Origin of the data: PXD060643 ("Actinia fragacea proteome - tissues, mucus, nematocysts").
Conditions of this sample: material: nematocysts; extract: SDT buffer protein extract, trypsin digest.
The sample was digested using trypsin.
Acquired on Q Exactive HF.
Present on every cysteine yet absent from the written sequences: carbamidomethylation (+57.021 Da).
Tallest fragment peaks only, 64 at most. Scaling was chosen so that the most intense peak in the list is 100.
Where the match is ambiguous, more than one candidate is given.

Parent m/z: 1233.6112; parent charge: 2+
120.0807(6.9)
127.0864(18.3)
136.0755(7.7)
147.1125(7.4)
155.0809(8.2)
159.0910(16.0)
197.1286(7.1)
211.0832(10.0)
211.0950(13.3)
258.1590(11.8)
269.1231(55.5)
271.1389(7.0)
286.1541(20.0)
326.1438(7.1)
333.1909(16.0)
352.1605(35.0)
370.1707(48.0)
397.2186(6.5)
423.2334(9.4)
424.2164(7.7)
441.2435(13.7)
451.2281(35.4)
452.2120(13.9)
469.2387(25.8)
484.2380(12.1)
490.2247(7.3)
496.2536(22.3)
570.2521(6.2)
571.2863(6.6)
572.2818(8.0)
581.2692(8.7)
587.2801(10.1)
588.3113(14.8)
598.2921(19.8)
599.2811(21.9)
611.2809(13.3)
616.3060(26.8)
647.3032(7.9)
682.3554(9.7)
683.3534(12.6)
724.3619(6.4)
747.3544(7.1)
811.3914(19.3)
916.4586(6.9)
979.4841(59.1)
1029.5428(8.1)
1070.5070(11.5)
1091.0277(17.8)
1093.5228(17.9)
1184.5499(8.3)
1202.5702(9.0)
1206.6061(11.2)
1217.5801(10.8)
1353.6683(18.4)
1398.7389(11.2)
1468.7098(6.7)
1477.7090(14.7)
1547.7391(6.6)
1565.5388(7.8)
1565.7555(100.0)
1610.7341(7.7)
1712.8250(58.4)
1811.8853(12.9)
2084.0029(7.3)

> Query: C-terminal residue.
It is lysine (K).

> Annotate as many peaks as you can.
F immonium = 120.0807, internal PG-28 = 127.0864, Y immonium = 136.0755, y1 = 147.1125, internal PG = 155.0809, W immonium = 159.0910, a2 = 258.1590, internal PGN = 269.1231, b2 = 286.1541, y2 = 333.1909, internal PGNT = 370.1707, internal PGNTV = 469.2387, internal PASLD = 484.2380, internal DFLN = 490.2247, y3 = 496.2536, internal PDFLN = 587.2801, y4 = 611.2809, internal PGNTVF = 616.3060, internal PASLDY = 647.3032, y5 = 724.3619, y6 = 811.3914, y8 = 979.4841, y19^2 = 1091.0277, y9 = 1093.5228, y10 = 1206.6061, y11 = 1353.6683, y12 = 1468.7098, y13-18 = 1547.7391, y13 = 1565.7555, y14 = 1712.8250, y15 = 1811.8853, y18 = 2084.0029

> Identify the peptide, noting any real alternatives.
  VWPGNTVFPDFLNPASLDYWK	very strong, 99%

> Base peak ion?
Assignment for m/z 1565.7555: y13, i.e. the last 13 residues (PDFLNPASLDYWK), charge 1+.

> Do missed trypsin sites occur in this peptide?
No missed sites.

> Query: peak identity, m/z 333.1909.
m/z: 333.1909 | Ion: y2 | Description: the last 2 residues (WK), charge 1+

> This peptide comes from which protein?
Lysosomal alpha-glucosidase-like (LOC116308764, A0A6P8J4W8, Actinia tenebrosa), residues 441 to 461.